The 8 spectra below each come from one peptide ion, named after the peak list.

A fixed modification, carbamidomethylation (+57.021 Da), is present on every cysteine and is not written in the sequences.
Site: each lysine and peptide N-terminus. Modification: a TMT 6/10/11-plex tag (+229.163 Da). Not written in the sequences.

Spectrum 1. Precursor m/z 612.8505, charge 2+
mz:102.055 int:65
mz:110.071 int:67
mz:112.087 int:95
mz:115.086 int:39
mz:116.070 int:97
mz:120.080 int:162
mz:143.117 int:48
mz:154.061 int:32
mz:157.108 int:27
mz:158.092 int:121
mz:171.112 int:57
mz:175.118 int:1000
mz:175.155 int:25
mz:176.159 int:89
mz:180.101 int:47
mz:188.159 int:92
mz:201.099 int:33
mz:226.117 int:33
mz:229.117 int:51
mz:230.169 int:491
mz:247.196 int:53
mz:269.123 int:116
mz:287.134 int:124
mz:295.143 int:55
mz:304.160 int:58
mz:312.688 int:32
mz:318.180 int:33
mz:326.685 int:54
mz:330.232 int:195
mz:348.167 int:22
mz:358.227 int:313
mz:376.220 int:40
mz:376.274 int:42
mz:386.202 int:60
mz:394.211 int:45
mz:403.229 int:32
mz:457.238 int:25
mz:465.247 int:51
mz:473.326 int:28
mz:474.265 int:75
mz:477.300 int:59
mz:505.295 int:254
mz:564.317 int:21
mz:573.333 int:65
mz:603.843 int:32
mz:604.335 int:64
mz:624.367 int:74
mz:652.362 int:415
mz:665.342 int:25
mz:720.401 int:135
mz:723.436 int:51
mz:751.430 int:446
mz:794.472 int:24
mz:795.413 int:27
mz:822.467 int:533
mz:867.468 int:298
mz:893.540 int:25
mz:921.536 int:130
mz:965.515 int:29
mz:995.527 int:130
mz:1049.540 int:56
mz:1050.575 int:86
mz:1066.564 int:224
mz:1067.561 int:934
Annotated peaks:
175.118  y1
304.160  y2
403.229  y3
474.265  y4
573.333  y5
720.401  y6
867.468  y7
358.227  b1
505.295  b2
652.362  b3
751.430  b4
822.467  b5
921.536  b6
1050.575  b7
157.108  y1-18
158.092  y1-17
287.134  y2-17
386.202  y3-17
457.238  y4-17
330.232  a1
477.300  a2
624.367  a3
723.436  a4
794.472  a5
893.540  a6
603.843  p-18^2
604.335  p-17^2
143.117  int. VA-28
171.112  int. VA
229.117  int. VE
295.143  int. FF
318.180  int. FVA
394.211  int. FFV
465.247  int. FFVA
102.055  imm E
112.087  imm R-17
120.080  imm F
230.169  intact tag
Peptide candidates: {"QFFVAVER": 0.99}
Calculated mass: 1223.6865 Da
Mass error: -0.1 ppm
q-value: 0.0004
Source protein: RNA helicase (NEMVEDRAFT_v1g236387, A7RIU5)
Order taken from the database: none

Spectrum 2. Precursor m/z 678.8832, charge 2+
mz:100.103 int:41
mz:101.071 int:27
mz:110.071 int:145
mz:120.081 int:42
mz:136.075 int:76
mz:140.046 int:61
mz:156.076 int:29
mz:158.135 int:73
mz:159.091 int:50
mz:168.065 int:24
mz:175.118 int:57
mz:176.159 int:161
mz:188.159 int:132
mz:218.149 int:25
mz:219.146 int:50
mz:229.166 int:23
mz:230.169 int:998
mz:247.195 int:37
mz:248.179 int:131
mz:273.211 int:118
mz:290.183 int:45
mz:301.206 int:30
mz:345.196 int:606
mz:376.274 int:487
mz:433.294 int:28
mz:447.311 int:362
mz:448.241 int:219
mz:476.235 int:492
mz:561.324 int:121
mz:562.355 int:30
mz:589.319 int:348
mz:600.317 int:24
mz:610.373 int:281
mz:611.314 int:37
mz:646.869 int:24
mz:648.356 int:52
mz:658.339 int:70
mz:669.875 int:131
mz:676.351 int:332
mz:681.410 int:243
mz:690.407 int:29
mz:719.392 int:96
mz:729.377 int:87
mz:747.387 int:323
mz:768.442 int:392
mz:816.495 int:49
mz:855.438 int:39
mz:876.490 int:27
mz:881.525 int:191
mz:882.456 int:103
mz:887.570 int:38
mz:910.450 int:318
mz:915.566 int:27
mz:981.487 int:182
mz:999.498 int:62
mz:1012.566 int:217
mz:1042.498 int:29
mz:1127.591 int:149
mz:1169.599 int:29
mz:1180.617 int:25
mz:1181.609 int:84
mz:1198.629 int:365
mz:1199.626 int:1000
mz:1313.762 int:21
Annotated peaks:
376.274  y1
447.311  y2
610.373  y3
681.410  y4
768.442  y5
881.525  y6
1012.566  y7
345.196  b1
476.235  b2
589.319  b3
676.351  b4
747.387  b5
910.450  b6
981.487  b7
658.339  b4-18
729.377  b5-18
448.241  a2
561.324  a3
648.356  a4
719.392  a5
882.456  a6
669.875  p-18^2
136.075  imm Y
230.169  intact tag
Peptide candidates: {"DMLSAYAK": 0.99}
Calculated mass: 1355.7525 Da
Mass error: -0.5 ppm
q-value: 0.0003
Source protein: Ribosomal protein L19 (NEMVEDRAFT_v1g248539, A7T1P0)
Order taken from the database: none

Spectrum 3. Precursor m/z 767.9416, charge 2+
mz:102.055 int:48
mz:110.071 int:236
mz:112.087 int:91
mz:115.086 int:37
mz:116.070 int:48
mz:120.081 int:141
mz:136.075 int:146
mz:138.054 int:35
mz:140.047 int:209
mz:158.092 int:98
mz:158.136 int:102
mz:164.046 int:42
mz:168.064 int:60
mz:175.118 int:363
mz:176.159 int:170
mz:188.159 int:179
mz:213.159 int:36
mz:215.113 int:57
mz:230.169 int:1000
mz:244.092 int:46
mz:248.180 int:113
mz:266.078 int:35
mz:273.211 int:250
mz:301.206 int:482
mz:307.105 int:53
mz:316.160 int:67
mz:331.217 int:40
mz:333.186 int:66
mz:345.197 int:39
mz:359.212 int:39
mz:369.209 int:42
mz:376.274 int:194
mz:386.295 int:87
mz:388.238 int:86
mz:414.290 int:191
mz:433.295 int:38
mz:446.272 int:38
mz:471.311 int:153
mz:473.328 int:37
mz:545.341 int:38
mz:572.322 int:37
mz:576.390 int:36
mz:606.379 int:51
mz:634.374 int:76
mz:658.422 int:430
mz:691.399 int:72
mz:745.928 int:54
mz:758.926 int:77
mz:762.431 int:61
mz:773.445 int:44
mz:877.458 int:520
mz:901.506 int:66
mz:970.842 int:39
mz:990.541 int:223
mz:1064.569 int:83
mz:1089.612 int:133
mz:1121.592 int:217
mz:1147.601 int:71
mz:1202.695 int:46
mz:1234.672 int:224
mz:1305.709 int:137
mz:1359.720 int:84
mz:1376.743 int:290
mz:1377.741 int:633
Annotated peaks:
175.118  y1
333.186  y3
446.272  y4
545.341  y5
658.422  y6
773.445  y7
901.506  y9
1064.569  y10
1121.592  y11
1234.672  y12
301.206  b1
414.290  b2
471.311  b3
634.374  b4
691.399  b5
762.431  b6
877.458  b7
990.541  b8
1089.612  b9
1202.695  b10
158.092  y1-17
215.113  y2-17
316.160  y3-17
273.211  a1
386.295  a2
606.379  a4
213.159  int. IV
244.092  int. GAD
112.087  imm R-17
136.075  imm Y
230.169  intact tag
Peptide candidates: {"ALGYGADIVITGR": 0.99}
Calculated mass: 1533.8718 Da
Mass error: -2.0 ppm
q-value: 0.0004
Source protein: Uncharacterized protein (NEMVEDRAFT_v1g162091, A7RRZ1)
Order taken from the database: T11-G12

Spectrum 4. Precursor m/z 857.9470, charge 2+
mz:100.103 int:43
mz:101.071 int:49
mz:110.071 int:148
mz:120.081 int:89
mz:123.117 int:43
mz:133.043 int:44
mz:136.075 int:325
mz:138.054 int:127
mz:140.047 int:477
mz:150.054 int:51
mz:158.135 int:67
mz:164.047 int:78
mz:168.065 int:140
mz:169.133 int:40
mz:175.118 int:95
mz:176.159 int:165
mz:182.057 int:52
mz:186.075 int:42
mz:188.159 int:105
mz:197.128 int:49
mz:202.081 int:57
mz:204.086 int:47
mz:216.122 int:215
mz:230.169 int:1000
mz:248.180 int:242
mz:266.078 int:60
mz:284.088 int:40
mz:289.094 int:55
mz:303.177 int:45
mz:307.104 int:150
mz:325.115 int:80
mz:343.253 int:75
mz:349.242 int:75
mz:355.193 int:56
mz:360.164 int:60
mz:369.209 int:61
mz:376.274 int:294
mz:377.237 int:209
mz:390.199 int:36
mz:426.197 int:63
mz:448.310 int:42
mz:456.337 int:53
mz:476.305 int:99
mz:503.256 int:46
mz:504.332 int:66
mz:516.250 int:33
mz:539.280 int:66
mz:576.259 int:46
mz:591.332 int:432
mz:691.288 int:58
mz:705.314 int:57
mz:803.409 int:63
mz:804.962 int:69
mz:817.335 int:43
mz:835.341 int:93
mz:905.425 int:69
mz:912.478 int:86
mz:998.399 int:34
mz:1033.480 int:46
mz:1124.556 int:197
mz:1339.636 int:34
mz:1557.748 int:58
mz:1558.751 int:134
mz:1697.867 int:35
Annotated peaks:
376.274  y1
504.332  y2
912.478  y5
1124.556  y7
377.237  b1
476.305  b2
591.332  b3
803.409  b5
349.242  a1
448.310  a2
101.071  imm Q
120.081  imm F
133.043  imm C(cam)
230.169  intact tag
Peptide candidates: {"FVDPDTCFQK": 0.99}
Calculated mass: 1713.8802 Da
Mass error: -0.4 ppm
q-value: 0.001
Source protein: Thrombospondin (M4LY86)
Order taken from the database: P4-D5, T6-F8

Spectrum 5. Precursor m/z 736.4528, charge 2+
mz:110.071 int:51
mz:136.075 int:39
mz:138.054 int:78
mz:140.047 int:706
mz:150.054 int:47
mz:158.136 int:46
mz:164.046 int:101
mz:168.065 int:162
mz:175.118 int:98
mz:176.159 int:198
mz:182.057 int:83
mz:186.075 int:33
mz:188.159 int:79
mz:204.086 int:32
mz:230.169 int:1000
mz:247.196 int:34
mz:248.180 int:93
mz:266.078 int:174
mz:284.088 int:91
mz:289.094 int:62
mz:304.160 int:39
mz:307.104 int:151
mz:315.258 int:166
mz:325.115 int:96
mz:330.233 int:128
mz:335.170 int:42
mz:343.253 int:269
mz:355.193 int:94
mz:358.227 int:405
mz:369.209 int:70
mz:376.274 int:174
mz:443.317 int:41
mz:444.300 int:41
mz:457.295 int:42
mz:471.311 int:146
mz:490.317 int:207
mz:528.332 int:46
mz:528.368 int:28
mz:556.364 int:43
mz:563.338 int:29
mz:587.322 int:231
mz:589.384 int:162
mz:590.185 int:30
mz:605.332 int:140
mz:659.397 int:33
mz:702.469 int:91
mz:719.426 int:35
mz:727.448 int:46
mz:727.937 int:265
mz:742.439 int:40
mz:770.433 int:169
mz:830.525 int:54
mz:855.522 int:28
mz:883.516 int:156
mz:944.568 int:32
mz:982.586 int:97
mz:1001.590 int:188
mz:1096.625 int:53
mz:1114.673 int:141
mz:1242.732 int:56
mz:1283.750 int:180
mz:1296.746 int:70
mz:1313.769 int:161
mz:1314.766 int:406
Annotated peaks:
376.274  y1
490.317  y2
589.384  y3
702.469  y4
830.525  y5
944.568  y6
1001.590  y7
1114.673  y8
358.227  b1
471.311  b2
528.332  b3
770.433  b5
883.516  b6
982.586  b7
1096.625  b8
330.233  a1
443.317  a2
742.439  a5
855.522  a6
727.448  p-18^2
727.937  p-17^2
230.169  intact tag
Peptide candidates: {"QIGNQIVNK": 0.99}
Calculated mass: 1470.8924 Da
Mass error: -0.9 ppm
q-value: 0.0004
Source protein: VWFA domain-containing protein (NEMVEDRAFT_v1g207953, A7S7E3)
Order taken from the database: none

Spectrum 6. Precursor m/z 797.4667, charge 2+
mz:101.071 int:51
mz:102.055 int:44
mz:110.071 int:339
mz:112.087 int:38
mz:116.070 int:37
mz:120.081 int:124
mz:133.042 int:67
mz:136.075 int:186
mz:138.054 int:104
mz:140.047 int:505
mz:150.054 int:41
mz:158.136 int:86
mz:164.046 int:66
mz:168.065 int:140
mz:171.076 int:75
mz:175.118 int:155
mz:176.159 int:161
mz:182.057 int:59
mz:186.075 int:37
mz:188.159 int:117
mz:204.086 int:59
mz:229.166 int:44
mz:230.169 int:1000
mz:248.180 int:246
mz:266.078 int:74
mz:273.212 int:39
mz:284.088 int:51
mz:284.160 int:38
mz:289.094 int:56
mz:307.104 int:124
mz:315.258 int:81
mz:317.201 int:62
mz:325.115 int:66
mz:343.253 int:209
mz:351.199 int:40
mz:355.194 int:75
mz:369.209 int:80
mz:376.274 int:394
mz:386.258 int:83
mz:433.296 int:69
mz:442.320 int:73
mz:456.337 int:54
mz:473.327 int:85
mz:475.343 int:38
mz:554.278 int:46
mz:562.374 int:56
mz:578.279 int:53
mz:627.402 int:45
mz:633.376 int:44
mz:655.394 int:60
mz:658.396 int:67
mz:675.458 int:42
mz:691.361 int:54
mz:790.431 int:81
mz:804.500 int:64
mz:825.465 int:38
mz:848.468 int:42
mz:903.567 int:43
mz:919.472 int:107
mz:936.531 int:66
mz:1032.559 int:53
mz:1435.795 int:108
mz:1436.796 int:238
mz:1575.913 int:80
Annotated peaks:
376.274  y1
633.376  y3
343.253  b1
848.468  b6
315.258  a1
101.071  imm Q
102.055  imm E
120.081  imm F
230.169  intact tag
Peptide candidates: {"IETFGAIQEK": 0.90}
Calculated mass: 1592.9180 Da
Mass error: +0.6 ppm
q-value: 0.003
Source protein: Very long-chain specific acyl-CoA dehydrogenase, mitochondrial (NEMVEDRAFT_v1g226991, A7SA87)
Order taken from the database: E2-A6, Q8-E9

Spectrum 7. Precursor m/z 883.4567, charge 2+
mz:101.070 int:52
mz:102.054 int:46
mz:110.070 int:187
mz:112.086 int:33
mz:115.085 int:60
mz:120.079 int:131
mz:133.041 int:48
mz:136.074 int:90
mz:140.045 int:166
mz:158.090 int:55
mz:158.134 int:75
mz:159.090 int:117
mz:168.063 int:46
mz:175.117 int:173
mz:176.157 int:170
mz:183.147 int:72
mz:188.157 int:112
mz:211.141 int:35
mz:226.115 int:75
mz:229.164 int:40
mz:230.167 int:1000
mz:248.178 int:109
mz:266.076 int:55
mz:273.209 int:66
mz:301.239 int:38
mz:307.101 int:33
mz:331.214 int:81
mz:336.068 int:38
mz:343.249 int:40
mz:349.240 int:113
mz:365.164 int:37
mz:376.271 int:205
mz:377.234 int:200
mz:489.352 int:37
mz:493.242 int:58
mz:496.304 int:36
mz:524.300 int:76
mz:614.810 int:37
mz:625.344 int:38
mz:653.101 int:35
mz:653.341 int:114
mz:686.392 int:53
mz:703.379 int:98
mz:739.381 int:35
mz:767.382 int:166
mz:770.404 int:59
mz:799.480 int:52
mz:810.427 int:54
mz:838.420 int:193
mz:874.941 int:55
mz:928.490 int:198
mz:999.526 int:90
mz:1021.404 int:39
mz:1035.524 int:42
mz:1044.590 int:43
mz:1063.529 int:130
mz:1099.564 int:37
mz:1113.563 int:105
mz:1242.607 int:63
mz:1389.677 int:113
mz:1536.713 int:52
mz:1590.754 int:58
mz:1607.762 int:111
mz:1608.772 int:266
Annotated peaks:
175.117  y1
493.242  y4
703.379  y6
928.490  y8
999.526  y9
1113.563  y10
1242.607  y11
1389.677  y12
377.234  b1
524.300  b2
653.341  b3
767.382  b4
838.420  b5
1063.529  b7
158.090  y1-17
349.240  a1
496.304  a2
625.344  a3
810.427  a5
874.941  p-17^2
101.070  imm Q
102.054  imm E
112.086  imm R-17
120.079  imm F
230.167  intact tag
Peptide candidates: {"FFENAPQPIFNGR": 0.99}
Calculated mass: 1764.9150 Da
Mass error: -9.2 ppm
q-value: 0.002
Source protein: RNA helicase aquarius (NEMVEDRAFT_v1g172247, A7SMW5)
Order taken from the database: P6-Q7, P8-I9, F10-G12

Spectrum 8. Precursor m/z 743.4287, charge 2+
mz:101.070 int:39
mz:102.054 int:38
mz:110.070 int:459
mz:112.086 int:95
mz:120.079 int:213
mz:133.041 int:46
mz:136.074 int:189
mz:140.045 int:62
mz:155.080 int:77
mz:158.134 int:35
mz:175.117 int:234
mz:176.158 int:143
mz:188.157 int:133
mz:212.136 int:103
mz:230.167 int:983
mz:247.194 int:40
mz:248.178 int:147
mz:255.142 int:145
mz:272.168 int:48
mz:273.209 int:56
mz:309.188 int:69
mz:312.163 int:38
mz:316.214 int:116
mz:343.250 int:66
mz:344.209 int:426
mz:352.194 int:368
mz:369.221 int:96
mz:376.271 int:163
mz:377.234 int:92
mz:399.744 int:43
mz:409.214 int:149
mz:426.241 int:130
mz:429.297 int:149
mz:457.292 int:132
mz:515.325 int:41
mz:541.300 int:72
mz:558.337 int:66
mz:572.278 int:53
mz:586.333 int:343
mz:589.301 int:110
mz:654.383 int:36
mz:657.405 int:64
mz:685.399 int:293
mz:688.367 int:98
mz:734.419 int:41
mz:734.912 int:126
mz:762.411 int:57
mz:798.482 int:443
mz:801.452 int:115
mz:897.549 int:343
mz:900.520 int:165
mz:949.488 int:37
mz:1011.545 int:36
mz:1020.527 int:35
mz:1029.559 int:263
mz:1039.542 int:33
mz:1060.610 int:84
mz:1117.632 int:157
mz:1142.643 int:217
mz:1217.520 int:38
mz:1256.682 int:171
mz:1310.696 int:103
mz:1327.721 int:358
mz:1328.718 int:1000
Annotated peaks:
175.117  y1
272.168  y2
369.221  y3
426.241  y4
589.301  y5
688.367  y6
801.452  y7
900.520  y8
1029.559  y9
1142.643  y10
344.209  b1
457.292  b2
586.333  b3
685.399  b4
798.482  b5
897.549  b6
1060.610  b7
1117.632  b8
255.142  y2-17
352.194  y3-17
409.214  y4-17
572.278  y5-17
1011.545  y9-18
316.214  a1
429.297  a2
558.337  a3
657.405  a4
734.419  p-18^2
734.912  p-17^2
155.080  int. GP
102.054  imm E
112.086  imm R-17
136.074  imm Y
230.167  intact tag
Peptide candidates: {"NIEVLVYGPPR": 0.99}
Calculated mass: 1484.8554 Da
Mass error: -8.4 ppm
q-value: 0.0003
Source protein: Uncharacterized protein (NEMVEDRAFT_v1g241554, A7RYG1)
Order taken from the database: none

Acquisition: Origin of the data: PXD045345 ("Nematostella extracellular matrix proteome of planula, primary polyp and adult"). The analysed material came from Nematostella vectensis. The protease here was trypsin. Acquisition instrument: Q Exactive.